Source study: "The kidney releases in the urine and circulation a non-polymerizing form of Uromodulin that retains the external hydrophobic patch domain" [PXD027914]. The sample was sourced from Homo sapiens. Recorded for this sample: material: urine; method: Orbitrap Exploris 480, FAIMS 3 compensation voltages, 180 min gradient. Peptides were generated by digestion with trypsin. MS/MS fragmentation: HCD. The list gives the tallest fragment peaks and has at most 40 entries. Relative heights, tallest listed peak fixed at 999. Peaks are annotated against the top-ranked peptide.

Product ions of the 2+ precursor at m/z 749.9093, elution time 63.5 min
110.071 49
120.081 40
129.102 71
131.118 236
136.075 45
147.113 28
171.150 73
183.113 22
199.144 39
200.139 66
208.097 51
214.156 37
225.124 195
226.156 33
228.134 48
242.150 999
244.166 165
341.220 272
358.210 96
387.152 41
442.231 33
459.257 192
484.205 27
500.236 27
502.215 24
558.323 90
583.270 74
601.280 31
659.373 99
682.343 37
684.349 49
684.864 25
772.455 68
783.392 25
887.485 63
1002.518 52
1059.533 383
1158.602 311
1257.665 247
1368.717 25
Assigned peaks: 147.113 -> y(1), 244.166 -> y(2), 358.210 -> y(3), 459.257 -> y(4), 558.323 -> y(5), 659.373 -> y(6), 772.455 -> y(7), 887.485 -> y(8), 1002.518 -> y(9), 1059.533 -> y(10), 1158.602 -> y(11), 1257.665 -> y(12), 242.150 -> b(2), 341.220 -> b(3), 129.102 -> y(1)-H2O, 226.156 -> y(2)-H2O, 442.231 -> y(4)-NH3, 225.124 -> b(2)-NH3, 214.156 -> a(2), 171.150 -> internal-VV-CO, 199.144 -> internal-VV, 200.139 -> internal-QV-CO, 228.134 -> internal-QV, 387.152 -> internal-VGDD
Candidates:
1. IQVVGDDLTVTNPK - 99%
PTMs: none
Precursor error: +0.1 ppm
Bonds covered: 12 of 13
Neutral mass: 1497.804 Da
Cleavage: one end was not made by the enzyme
Residues whose order the peaks leave open: I1-Q2